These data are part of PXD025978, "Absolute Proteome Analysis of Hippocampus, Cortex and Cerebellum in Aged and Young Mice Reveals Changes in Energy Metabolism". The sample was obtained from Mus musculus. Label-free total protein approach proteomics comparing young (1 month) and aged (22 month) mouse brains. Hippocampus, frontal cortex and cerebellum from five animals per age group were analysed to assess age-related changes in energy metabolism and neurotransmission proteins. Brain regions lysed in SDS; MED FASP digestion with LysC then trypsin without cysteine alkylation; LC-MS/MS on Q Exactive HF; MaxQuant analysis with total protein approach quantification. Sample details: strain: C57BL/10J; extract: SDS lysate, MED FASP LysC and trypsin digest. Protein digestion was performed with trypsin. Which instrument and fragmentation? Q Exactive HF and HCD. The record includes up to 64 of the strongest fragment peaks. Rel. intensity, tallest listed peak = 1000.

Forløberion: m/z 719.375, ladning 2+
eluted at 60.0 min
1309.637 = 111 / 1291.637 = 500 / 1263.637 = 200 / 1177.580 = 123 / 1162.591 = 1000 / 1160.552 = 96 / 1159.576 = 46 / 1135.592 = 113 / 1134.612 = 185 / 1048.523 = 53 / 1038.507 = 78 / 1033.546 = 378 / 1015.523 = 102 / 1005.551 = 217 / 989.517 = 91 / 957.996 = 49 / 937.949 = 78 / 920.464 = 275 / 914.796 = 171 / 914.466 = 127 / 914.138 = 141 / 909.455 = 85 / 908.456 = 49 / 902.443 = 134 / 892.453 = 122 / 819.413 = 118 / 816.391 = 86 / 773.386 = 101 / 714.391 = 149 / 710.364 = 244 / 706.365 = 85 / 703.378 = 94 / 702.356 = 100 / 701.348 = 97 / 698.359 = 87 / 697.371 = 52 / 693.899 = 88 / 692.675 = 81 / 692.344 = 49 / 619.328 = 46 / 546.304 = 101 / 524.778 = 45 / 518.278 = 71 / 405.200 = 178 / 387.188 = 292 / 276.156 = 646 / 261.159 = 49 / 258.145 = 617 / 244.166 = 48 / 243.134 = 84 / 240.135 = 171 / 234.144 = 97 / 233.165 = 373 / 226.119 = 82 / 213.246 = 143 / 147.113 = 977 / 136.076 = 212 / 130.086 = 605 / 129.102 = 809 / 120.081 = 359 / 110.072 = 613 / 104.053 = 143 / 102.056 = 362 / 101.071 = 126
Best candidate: FIERWSTLEEK
Estimated probability: 0.99
Calculated mass: 1436.7300 Da; Share of listed intensity explained: 71%; Cleavages seen: 9 of 10; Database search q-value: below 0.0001; Taxon: Mus musculus
Fragment ions: 102.06 = Imm-E | 120.08 = Imm-F | 129.10 = y1-H2O | 130.09 = y1-NH3 | 147.11 = y1 | 233.17 = a2 | 243.13 = internal-IE | 258.15 = y2-H2O | 261.16 = b2 | 276.16 = y2 | 387.19 = y3-H2O | 405.20 = y3 | 518.28 = y4 | 524.78 = y8(2+) | 546.30 = b4 | 619.33 = y5 | 706.37 = y6 | 710.36 = prec-H2O(2+) | 819.41 = b6 | 892.45 = y7 | 902.44 = b7-H2O | 920.46 = b7 | 1005.55 = a8 | 1015.52 = b8-H2O | 1033.55 = b8 | 1048.52 = y8 | 1159.58 = y9-H2O | 1160.55 = y9-NH3 | 1162.59 = b9 | 1177.58 = y9 | 1263.64 = a10 | 1291.64 = b10